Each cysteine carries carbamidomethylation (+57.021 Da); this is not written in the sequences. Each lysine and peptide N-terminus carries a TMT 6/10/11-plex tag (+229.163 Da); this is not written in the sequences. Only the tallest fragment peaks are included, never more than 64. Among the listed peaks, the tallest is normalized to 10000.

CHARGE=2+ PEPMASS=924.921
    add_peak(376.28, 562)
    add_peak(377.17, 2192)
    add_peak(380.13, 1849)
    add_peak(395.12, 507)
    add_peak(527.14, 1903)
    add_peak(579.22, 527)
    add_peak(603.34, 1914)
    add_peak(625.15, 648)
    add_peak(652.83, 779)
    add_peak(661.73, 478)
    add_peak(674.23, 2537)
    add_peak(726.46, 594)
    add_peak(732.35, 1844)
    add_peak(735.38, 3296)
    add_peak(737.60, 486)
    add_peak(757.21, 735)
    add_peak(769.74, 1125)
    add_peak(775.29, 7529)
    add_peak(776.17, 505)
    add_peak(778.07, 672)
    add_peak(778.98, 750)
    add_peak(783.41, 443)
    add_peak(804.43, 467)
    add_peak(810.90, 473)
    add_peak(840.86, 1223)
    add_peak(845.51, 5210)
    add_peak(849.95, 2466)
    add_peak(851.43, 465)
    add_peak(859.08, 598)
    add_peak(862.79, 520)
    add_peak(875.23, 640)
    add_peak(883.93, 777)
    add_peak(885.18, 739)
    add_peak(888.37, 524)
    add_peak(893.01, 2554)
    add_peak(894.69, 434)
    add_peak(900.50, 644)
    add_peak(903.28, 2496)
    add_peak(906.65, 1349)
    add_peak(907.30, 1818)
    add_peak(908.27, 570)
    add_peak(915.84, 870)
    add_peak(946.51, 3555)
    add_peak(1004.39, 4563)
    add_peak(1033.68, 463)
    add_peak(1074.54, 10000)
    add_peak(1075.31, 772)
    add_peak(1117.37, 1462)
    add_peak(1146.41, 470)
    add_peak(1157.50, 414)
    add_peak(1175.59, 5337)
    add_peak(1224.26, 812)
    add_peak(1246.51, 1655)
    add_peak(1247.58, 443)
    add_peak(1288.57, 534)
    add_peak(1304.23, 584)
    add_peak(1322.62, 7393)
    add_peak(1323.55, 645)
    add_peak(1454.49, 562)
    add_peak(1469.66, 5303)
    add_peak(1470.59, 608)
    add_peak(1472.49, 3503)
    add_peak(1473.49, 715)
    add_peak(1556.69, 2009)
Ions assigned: b7 (1074.54) | y6 (775.29) | b9 (1322.62) | b8 (1175.59) | b10 (1469.66) | b5 (845.51) | y8 (1004.39) | b6 (946.51) | y12 (1472.49) | y5 (674.23) | y7 (903.28) | b1 (377.17) | b11 (1556.69) | b3 (603.34) | y4 (527.14) | y3 (380.13) | b4 (732.35) | y10 (1246.51) | y9 (1117.37) | precursor-H2O 2+ (915.84) | y6-H2O (757.21) | y12 isotope (1473.49) | b9 isotope (1323.55) | b10 isotope (1470.59) | y12-H2O (1454.49) | y6 isotope (776.17) | y10 isotope (1247.58) | b8-H2O (1157.50)
Candidate: FPEELTQTFM[+15.9949]SCN (confident)
Modifications: oxidation on M10; Elemental formula: C77[13C]4H122N17[15N]O27S2; Monoisotopic mass: 1847.8273 Da; Bond coverage: 10 of 12; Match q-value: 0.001; Precursor neutral mass: 1847.827 Da; Residues the ladder does not order: P2-E3, C12-N13

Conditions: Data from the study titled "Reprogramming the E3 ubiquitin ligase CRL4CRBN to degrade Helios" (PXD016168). The analysed material came from Homo sapiens. The study develops small-molecule molecular glues that reprogram the CRL4-CRBN E3 ligase to degrade the Treg transcription factor Helios. Global proteomics in Jurkat cells treated with DMSO (triplicate) or 1 µM of compound ALV1 or ALV2 for 4 hours assesses degradation selectivity, with all conditions multiplexed in one TMT 11-plex pool analysed as 24 fractions. Sample conditions: run type: fraction series; strain: Jurkat; material: cells; health: T-cell acute lymphoblastic leukemia cell line; time: 4 hours; tmt channels: vehicle (DMSO) x3, ALV1 1 µM, ALV2 1 µM; fraction: 3. Cleavage enzyme: trypsin. The spectra come from Orbitrap Fusion Lumos, and fragmentation was by CID. Expect fragment mass errors of up to 0.5 m/z.